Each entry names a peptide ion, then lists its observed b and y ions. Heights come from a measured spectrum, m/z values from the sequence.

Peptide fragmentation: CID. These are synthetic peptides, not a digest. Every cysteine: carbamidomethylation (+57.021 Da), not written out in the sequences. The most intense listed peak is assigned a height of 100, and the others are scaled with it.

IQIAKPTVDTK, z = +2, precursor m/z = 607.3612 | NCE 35
242.150 Th, 38 "b2"
248.160 Th, 49 "y2"
330.682 Th, 1 "y6²⁺"
355.234 Th, 18 "b3"
363.187 Th, 4 "y3"
394.729 Th, 1 "y7²⁺"
426.271 Th, 13 "b4"
430.248 Th, 1 "y8²⁺"
462.256 Th, 2 "y4"
483.785 Th, 1 "b9²⁺"
486.790 Th, 26 "y9²⁺"
534.308 Th, 2 "b10²⁺"
550.819 Th, 10 "y10²⁺"
554.366 Th, 5 "b5"
563.304 Th, 1 "y5"
651.419 Th, 1 "b6"
660.356 Th, 54 "y6"
752.466 Th, 1 "b7"
788.451 Th, 21 "y7"
851.535 Th, 5 "b8"
859.488 Th, 53 "y8"
966.562 Th, 100 "b9"
972.572 Th, 64 "y9"
1067.609 Th, 6 "b10"
1100.631 Th, 1 "y10"

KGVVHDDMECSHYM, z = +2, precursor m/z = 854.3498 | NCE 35
285.192 Th, 1 "b3"
313.122 Th, 5 "y2"
384.261 Th, 5 "b4"
450.181 Th, 7 "y3"
479.167 Th, 1 "y7²⁺"
506.232 Th, 1 "b9²⁺"
521.319 Th, 12 "b5"
536.680 Th, 2 "y8²⁺"
537.213 Th, 6 "y4"
586.247 Th, 4 "b10²⁺"
594.194 Th, 1 "y9²⁺"
629.763 Th, 2 "b11²⁺"
636.346 Th, 19 "b6"
662.723 Th, 6 "y10²⁺"
697.243 Th, 15 "y5"
698.293 Th, 81 "b12²⁺"
712.257 Th, 2 "y11²⁺"
751.373 Th, 20 "b7"
779.824 Th, 100 "b13²⁺"
790.302 Th, 90 "y13²⁺"
826.286 Th, 25 "y6"
882.414 Th, 6 "b8"
957.326 Th, 16 "y7"
1011.456 Th, 15 "b9"
1072.353 Th, 15 "y8"
1171.487 Th, 9 "b10"
1187.380 Th, 15 "y9"
1258.519 Th, 14 "b11"
1324.439 Th, 19 "y10"
1395.578 Th, 9 "b12"
1423.508 Th, 8 "y11"
1579.597 Th, 1 "y13"

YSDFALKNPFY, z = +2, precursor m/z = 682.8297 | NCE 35
251.103 Th, 6 "b2"
329.150 Th, 11 "y2"
366.130 Th, 19 "b3"
391.216 Th, 1 "y6²⁺"
413.211 Th, 1 "b7²⁺"
426.202 Th, 62 "y3"
470.232 Th, 5 "b8²⁺"
500.269 Th, 1 "y8²⁺"
513.198 Th, 11 "b4"
518.759 Th, 21 "b9²⁺"
540.245 Th, 34 "y4"
557.782 Th, 1 "y9²⁺"
584.235 Th, 62 "b5"
592.293 Th, 82 "b10²⁺"
601.298 Th, 8 "y10²⁺"
668.340 Th, 100 "y5"
697.319 Th, 41 "b6"
781.424 Th, 82 "y6"
825.414 Th, 20 "b7"
852.461 Th, 49 "y7"
939.457 Th, 79 "b8"
999.530 Th, 13 "y8"
1036.510 Th, 6 "b9"
1114.557 Th, 15 "y9"
1183.578 Th, 21 "b10"
1201.589 Th, 5 "y10"

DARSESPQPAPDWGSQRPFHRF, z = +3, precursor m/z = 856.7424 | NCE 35
280.127 Th, 1 "b5²⁺"
322.187 Th, 1 "y2"
343.172 Th, 1 "b3"
352.187 Th, 1 "y5²⁺"
372.170 Th, 1 "b7²⁺"
430.204 Th, 1 "b4"
430.238 Th, 1 "y6²⁺"
436.199 Th, 1 "b8²⁺"
459.246 Th, 1 "y3"
484.725 Th, 1 "b9²⁺"
494.267 Th, 1 "y7²⁺"
520.244 Th, 1 "b10²⁺"
537.783 Th, 1 "y8²⁺"
559.247 Th, 4 "b5"
566.294 Th, 1 "y9²⁺"
568.770 Th, 1 "b11²⁺"
606.315 Th, 1 "y4"
626.284 Th, 1 "b12²⁺"
646.279 Th, 3 "b6"
659.334 Th, 100 "y10²⁺"
703.367 Th, 9 "y5"
716.847 Th, 1 "y11²⁺"
719.323 Th, 1 "b13²⁺"
743.332 Th, 2 "b7"
747.834 Th, 1 "b14²⁺"
765.373 Th, 4 "y12²⁺"
791.350 Th, 1 "b15²⁺"
800.892 Th, 1 "y13²⁺"
849.418 Th, 2 "y14²⁺"
859.469 Th, 1 "y6"
871.390 Th, 6 "b8"
913.448 Th, 1 "y15²⁺"
933.430 Th, 5 "b17²⁺"
961.974 Th, 10 "y16²⁺"
968.443 Th, 1 "b9"
987.527 Th, 1 "y7"
1005.490 Th, 15 "y17²⁺"
1039.480 Th, 5 "b10"
1055.490 Th, 1 "b19²⁺"
1070.011 Th, 2 "y18²⁺"
1074.559 Th, 1 "y8"
1113.527 Th, 8 "y19²⁺"
1124.020 Th, 1 "b20²⁺"
1131.581 Th, 1 "y9"
1136.533 Th, 9 "b11"
1191.578 Th, 1 "y20²⁺"
1202.070 Th, 1 "b21²⁺"
1251.560 Th, 31 "b12"
1317.660 Th, 1 "y10"
1432.687 Th, 1 "y11"
1437.639 Th, 1 "b13"
1494.661 Th, 1 "b14"
1529.740 Th, 1 "y12"
1581.693 Th, 1 "b15"
1709.751 Th, 1 "b16"

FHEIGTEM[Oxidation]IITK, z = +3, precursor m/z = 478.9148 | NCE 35
147.113 Th, 13 "y1"
237.668 Th, 3 "y4²⁺"
248.160 Th, 57 "y2"
264.134 Th, 5 "b4²⁺"
285.135 Th, 19 "b2"
311.186 Th, 21 "y5²⁺"
343.169 Th, 10 "b6²⁺"
361.245 Th, 67 "y3"
375.707 Th, 16 "y6²⁺"
407.690 Th, 28 "b7²⁺"
414.177 Th, 5 "b3"
426.231 Th, 9 "y7²⁺"
454.742 Th, 29 "y8²⁺"
474.329 Th, 100 "y4"
527.261 Th, 29 "b4"
537.750 Th, 35 "b9²⁺"
584.283 Th, 11 "b5"
594.292 Th, 84 "b10²⁺"
621.364 Th, 67 "y5"
644.816 Th, 93 "b11²⁺"
685.330 Th, 6 "b6"
750.407 Th, 14 "y6"
814.373 Th, 4 "b7"
851.454 Th, 1 "y7"
908.476 Th, 2 "y8"
961.408 Th, 1 "b8"
1074.492 Th, 2 "b9"

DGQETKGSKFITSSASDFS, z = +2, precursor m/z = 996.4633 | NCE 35
301.114 Th, 1 "b3"
368.145 Th, 1 "y3"
430.157 Th, 6 "b4"
455.177 Th, 2 "y4"
466.228 Th, 1 "b9²⁺"
526.214 Th, 3 "y5"
531.205 Th, 10 "b5"
539.762 Th, 1 "b10²⁺"
595.290 Th, 5 "y11²⁺"
596.304 Th, 2 "b11²⁺"
613.246 Th, 5 "y6"
638.806 Th, 1 "y12²⁺"
646.828 Th, 2 "b12²⁺"
659.299 Th, 4 "b6"
667.317 Th, 1 "y13²⁺"
690.344 Th, 2 "b13²⁺"
700.278 Th, 6 "y7"
716.321 Th, 6 "b7"
731.365 Th, 2 "y14²⁺"
733.860 Th, 2 "b14²⁺"
769.378 Th, 7 "b15²⁺"
781.888 Th, 8 "y15²⁺"
801.326 Th, 16 "y8"
803.353 Th, 16 "b8"
812.894 Th, 21 "b16²⁺"
846.410 Th, 6 "y16²⁺"
870.408 Th, 100 "b17²⁺"
910.439 Th, 3 "y17²⁺"
914.410 Th, 8 "y9"
931.448 Th, 19 "b9"
938.950 Th, 75 "y18²⁺"
943.942 Th, 45 "b18²⁺"
1061.479 Th, 9 "y10"
1078.516 Th, 12 "b10"
1189.573 Th, 7 "y11"
1191.600 Th, 55 "b11"
1276.606 Th, 5 "y12"
1292.648 Th, 23 "b12"
1333.627 Th, 22 "y13"
1379.680 Th, 14 "b13"
1461.722 Th, 6 "y14"
1466.712 Th, 6 "b14"
1537.749 Th, 4 "b15"
1562.770 Th, 6 "y15"
1624.781 Th, 1 "b16"
1691.812 Th, 1 "y16"
1739.808 Th, 1 "b17"
1886.877 Th, 1 "b18"

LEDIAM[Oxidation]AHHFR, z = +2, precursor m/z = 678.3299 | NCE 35
243.134 Th, 10 "b2"
322.187 Th, 51 "y2"
334.175 Th, 2 "y5²⁺"
358.161 Th, 47 "b3"
407.693 Th, 6 "y6²⁺"
443.211 Th, 38 "y7²⁺"
449.210 Th, 1 "b8²⁺"
459.246 Th, 100 "y3"
471.245 Th, 6 "b4"
499.753 Th, 93 "y8²⁺"
517.740 Th, 2 "b9²⁺"
542.282 Th, 10 "b5"
557.267 Th, 81 "y9²⁺"
591.274 Th, 3 "b10²⁺"
596.305 Th, 79 "y4"
621.788 Th, 27 "y10²⁺"
667.342 Th, 55 "y5"
689.317 Th, 3 "b6"
760.355 Th, 11 "b7"
814.378 Th, 48 "y6"
885.415 Th, 84 "y7"
897.413 Th, 57 "b8"
998.499 Th, 9 "y8"
1034.472 Th, 42 "b9"
1113.526 Th, 18 "y9"
1181.541 Th, 20 "b10"
1242.568 Th, 1 "y10"

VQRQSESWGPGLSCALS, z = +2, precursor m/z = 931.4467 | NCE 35
290.171 Th, 1 "y3"
384.235 Th, 3 "b3"
450.202 Th, 5 "y4"
501.244 Th, 2 "b8²⁺"
512.294 Th, 7 "b4"
537.234 Th, 7 "y5"
578.281 Th, 1 "b10²⁺"
599.326 Th, 6 "b5"
650.318 Th, 2 "y6"
706.849 Th, 2 "b13²⁺"
707.339 Th, 2 "y7"
728.369 Th, 35 "b6"
786.865 Th, 8 "b14²⁺"
804.392 Th, 50 "y8"
815.401 Th, 23 "b7"
817.883 Th, 12 "y15²⁺"
861.413 Th, 100 "y9"
878.925 Th, 99 "b16²⁺"
881.912 Th, 1 "y16²⁺"
1001.480 Th, 83 "b8"
1047.493 Th, 19 "y10"
1058.501 Th, 48 "b9"
1134.525 Th, 20 "y11"
1155.554 Th, 2 "b10"
1212.576 Th, 4 "b11"
1263.567 Th, 3 "y12"
1325.660 Th, 37 "b12"
1350.599 Th, 4 "y13"
1412.692 Th, 11 "b13"
1478.658 Th, 3 "y14"
1572.722 Th, 1 "b14"
1634.759 Th, 2 "y15"
1643.760 Th, 1 "b15"

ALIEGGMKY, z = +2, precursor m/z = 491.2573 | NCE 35
182.081 Th, 45 "y1"
185.128 Th, 14 "b2"
249.623 Th, 1 "y4²⁺"
298.213 Th, 12 "b3"
310.176 Th, 10 "y2"
342.655 Th, 1 "y6²⁺"
399.197 Th, 29 "y7²⁺"
400.720 Th, 24 "b8²⁺"
427.255 Th, 14 "b4"
441.217 Th, 2 "y3"
455.739 Th, 2 "y8²⁺"
484.277 Th, 2 "b5"
498.238 Th, 3 "y4"
541.298 Th, 2 "b6"
555.260 Th, 23 "y5"
672.339 Th, 21 "b7"
684.302 Th, 28 "y6"
797.386 Th, 43 "y7"
800.433 Th, 100 "b8"
910.470 Th, 1 "y8"